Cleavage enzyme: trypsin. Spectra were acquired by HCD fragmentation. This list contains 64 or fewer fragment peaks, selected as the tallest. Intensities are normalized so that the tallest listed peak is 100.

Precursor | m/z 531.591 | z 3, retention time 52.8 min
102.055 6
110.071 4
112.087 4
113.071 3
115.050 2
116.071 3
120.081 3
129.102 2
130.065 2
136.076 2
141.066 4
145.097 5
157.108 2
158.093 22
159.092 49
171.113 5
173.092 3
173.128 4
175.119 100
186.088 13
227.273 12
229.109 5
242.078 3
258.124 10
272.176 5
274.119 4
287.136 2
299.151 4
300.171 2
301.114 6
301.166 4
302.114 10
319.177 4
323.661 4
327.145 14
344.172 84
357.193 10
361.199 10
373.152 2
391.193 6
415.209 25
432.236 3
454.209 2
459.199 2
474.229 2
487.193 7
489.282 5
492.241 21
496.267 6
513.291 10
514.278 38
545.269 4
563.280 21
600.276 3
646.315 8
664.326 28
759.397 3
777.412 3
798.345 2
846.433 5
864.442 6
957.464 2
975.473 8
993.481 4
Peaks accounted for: y1 at 175.119, y3 at 391.193, y4 at 492.241, y5 at 563.280, y6 at 664.326, y7 at 777.412, y8 at 864.442, y9 at 993.481, b2 at 186.088, b3 at 301.114, b4 at 487.193, b5 at 600.276, y1-H2O at 157.108, y2-NH3 at 287.136, y4-H2O at 474.229, y5-H2O at 545.269, y6-H2O at 646.315, y6-H2O++ at 323.661, y7-H2O at 759.397, y8-H2O at 846.433, y9-H2O at 975.473, b7-H2O at 798.345, a2 at 158.093, a4 at 459.199, internal TA-CO at 145.097, internal TA at 173.092, internal WI-CO at 272.176, internal DW-CO at 274.119, internal WI at 300.171, internal DW at 302.114, internal ADW at 373.152, imm. E at 102.055, imm. R-NH3 at 112.087, imm. W at 159.092
Best candidate: NADWIESLTATSER
How sure: secure, 99%
Elemental formula: C67H105N19O26